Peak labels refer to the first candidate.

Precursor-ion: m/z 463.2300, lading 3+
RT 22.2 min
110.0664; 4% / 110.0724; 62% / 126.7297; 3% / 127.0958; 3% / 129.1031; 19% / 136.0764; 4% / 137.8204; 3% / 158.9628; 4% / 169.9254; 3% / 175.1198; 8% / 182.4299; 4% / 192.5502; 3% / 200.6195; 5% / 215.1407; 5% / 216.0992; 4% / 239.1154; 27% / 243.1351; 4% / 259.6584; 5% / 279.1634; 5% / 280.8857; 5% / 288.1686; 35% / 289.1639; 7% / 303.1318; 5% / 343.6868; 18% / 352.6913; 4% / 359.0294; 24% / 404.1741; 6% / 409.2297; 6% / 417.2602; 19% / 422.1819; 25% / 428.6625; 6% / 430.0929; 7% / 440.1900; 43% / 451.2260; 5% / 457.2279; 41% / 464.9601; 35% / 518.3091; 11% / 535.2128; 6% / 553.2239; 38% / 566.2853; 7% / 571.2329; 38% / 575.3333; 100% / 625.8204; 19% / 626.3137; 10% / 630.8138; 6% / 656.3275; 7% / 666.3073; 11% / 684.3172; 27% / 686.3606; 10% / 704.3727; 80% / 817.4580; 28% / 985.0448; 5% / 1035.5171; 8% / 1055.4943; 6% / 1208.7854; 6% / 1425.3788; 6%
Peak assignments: 175.12 (y1 +R); 289.16 (y2 +N); 417.26 (y3 +K); 518.31 (y4 +T); 259.66 (y4²⁺); 575.33 (y5 +G); 288.17 (y5²⁺); 704.37 (y6 +E); 352.69 (y6²⁺); 817.46 (y7 +L); 409.23 (y7²⁺); 625.82 (y11²⁺); 239.12 (b2 +HT); 440.19 (b4 +NS); 571.23 (b5 +M); 684.32 (b6 +L); 200.62 (y3-NH3²⁺); 279.16 (y5-H2O²⁺); 686.36 (y6-H2O); 343.69 (y6-H2O²⁺); 566.29 (y10-H2O²⁺); 422.18 (b4-H2O); 553.22 (b5-H2O); 666.31 (b6-H2O); 656.33 (a6); 457.23 (parent-H2O³⁺); 215.14 (int(LE-CO)); 216.10 (int(TN)); 243.14 (int(LE)); 303.13 (int(TNS)); 110.07 (imm(H))
Proposed peptide: HTNSMLEGTKNR (90%)
Modifications: none | Calculated monoisotopic mass: 1386.6674 Da | Intensity explained: 79% | Source protein: Tyrosine-protein phosphatase non-receptor type 14 (PTPN14, Q15678) | Location: 1102-1113 | Taxon: Homo sapiens | Observed mass: 1386.668 Da | Stretches of unproven order: N3-S4

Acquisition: This one is from Homo sapiens. The digestion used trypsin. Ion dissociation was performed by HCD.